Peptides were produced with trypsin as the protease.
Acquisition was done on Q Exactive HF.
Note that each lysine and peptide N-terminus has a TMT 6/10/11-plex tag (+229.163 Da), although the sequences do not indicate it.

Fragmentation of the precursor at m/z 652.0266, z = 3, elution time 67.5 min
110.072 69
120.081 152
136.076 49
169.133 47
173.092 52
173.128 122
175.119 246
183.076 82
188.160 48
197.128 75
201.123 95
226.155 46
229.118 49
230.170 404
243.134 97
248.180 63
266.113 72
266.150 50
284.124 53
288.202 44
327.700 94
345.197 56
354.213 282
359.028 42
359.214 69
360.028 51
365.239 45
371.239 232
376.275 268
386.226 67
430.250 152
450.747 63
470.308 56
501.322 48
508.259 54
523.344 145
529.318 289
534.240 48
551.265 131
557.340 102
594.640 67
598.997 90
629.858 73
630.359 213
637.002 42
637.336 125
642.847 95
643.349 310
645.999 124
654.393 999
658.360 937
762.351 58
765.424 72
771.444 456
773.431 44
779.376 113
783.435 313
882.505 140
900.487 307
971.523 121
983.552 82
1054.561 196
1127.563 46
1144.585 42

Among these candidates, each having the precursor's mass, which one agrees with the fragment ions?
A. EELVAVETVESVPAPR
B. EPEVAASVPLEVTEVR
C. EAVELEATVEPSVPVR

C fits best. Number of matched b and y ions: 3 for A, 2 for B and 16 for C.

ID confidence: 0.99
Ion assignments: 175.119 = y1, 371.239 = y3, 470.308 = y4, 557.340 = y5, 654.393 = y6, 327.700 = y6++, 783.435 = y7, 882.505 = y8, 983.552 = y9, 359.214 = b1, 430.250 = b2, 529.318 = b3, 658.360 = b4, 771.444 = b5, 900.487 = b6, 971.523 = b7, 354.213 = y3-NH3, 765.424 = y7-H2O, 1054.561 = b8-H2O, 501.322 = a3, 169.133 = VP-CO internal, 173.092 = AT internal, 173.128 = TV-CO internal, 197.128 = VP internal, 201.123 = TV internal, 229.118 = VE internal, 243.134 = EL internal, 230.170 = cleaved tag